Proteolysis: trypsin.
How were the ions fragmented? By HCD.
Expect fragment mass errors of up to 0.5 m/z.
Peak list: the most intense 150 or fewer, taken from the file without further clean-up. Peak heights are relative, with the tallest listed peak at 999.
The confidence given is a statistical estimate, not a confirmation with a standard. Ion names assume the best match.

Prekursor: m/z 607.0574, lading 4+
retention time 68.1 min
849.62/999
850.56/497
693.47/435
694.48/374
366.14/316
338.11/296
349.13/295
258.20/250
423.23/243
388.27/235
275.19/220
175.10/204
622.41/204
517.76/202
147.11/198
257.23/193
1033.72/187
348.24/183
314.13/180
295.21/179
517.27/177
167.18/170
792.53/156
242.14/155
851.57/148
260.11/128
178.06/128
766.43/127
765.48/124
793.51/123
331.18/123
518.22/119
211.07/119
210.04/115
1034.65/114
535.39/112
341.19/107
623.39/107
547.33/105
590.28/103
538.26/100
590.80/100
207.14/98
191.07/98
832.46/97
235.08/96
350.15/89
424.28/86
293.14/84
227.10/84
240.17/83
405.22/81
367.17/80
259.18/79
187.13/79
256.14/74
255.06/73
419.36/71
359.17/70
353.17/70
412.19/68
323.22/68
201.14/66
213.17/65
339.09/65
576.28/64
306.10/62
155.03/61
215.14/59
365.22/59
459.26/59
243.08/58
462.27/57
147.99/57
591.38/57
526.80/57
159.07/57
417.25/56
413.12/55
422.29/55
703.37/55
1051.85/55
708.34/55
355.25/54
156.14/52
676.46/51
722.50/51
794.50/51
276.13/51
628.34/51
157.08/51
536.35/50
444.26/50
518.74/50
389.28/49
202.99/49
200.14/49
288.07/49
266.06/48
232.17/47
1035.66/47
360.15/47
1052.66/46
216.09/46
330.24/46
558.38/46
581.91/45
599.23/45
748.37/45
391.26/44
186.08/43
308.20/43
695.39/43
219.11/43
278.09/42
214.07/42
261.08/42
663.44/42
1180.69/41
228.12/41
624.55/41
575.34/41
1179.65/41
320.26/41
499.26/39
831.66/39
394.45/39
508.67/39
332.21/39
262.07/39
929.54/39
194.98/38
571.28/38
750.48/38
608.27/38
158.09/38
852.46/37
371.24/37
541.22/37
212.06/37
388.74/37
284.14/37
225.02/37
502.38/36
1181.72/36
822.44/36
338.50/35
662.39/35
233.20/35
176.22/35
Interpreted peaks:
147.11: y1
275.19: y2
422.29: y3
535.39: y4
663.44: y5
1033.72: y19^2
260.11: b2
359.17: b3
258.20: y2-NH3
405.22: y3-NH3
517.27: y4-H2O
242.14: b2-H2O
341.19: b3-H2O
331.18: a3
536.35: y4 iso1
Suggested sequence: C(cam)VVTAEDGTQSEATVNVKIFQK selected as M+1
Estimated probability: 30%
Other contenders: (cam)-AILGLPNSVEEM(ox)C(cam)PDIPVLER [30%]
More than one sequence is compatible with the scan.
Neutral mass: 2424.200 Da (M+1 peak)